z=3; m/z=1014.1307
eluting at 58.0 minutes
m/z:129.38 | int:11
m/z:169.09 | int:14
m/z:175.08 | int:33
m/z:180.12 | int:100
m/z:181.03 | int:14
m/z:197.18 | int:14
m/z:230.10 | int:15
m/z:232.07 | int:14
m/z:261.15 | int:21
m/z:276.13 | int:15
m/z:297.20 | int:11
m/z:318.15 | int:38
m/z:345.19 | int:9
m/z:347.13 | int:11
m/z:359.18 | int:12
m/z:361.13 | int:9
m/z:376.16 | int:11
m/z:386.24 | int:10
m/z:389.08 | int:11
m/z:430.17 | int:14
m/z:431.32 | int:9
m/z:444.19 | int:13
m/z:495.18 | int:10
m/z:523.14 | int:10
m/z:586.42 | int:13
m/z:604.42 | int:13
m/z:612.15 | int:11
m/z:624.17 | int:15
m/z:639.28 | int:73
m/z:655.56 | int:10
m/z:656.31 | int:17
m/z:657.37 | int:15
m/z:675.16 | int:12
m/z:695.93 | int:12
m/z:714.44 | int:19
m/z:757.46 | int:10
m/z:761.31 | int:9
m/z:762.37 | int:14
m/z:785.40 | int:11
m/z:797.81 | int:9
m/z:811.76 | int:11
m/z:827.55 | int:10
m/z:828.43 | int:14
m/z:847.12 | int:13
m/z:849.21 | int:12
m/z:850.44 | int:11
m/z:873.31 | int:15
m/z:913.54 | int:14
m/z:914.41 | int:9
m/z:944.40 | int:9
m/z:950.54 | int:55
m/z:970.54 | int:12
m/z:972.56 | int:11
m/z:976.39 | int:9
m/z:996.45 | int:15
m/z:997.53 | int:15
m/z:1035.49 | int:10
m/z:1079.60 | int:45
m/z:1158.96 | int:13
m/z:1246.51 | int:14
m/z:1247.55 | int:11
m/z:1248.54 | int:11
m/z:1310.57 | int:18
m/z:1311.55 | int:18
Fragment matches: {"175.08": "y1", "276.13": "y2", "714.44": "y6", "785.40": "y7", "913.54": "y8", "1310.57": "y12", "797.81": "y15++", "847.12": "y16++", "261.15": "b2", "318.15": "b3", "389.08": "b4", "639.28": "y5-H2O", "1311.55": "y12 isotope"}
Likeliest peptide: LM[+15.9949]GASVTSDGYHIVAPDPNGEQAGYAM[+15.9949]TR
Probability correct: 90%
Runners-up: none
PTMs: oxidation on M2 and oxidation on M27; Elemental formula: C128H198N36O46S2; Monoisotopic mass: 3039.3702 Da; Matched intensity: 27%; Bonds covered: 11 of 28; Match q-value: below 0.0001; Protein match: 3-oxoacyl-[acyl-carrier-protein] synthase 2 (MSMEG_4328, A0R0B5); Protein positions: 265-293; Precursor neutral mass: 3039.370 Da; Order taken from the database: L1-M2, S5-I13, A15-D17, P18-E21, G24-M27

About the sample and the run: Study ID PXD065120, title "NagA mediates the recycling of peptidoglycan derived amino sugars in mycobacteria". Biological source: Mycolicibacterium smegmatis. Conditions of this sample: material: whole cells; medium: Middlebrook 7H9; time: mid-exponential phase (OD600 0.8); genotype: nagA deletion mutant. The sample was digested using trypsin. Spectrometer: Orbitrap Fusion. Low-resolution MS/MS; allow 0.5 m/z on fragment masses.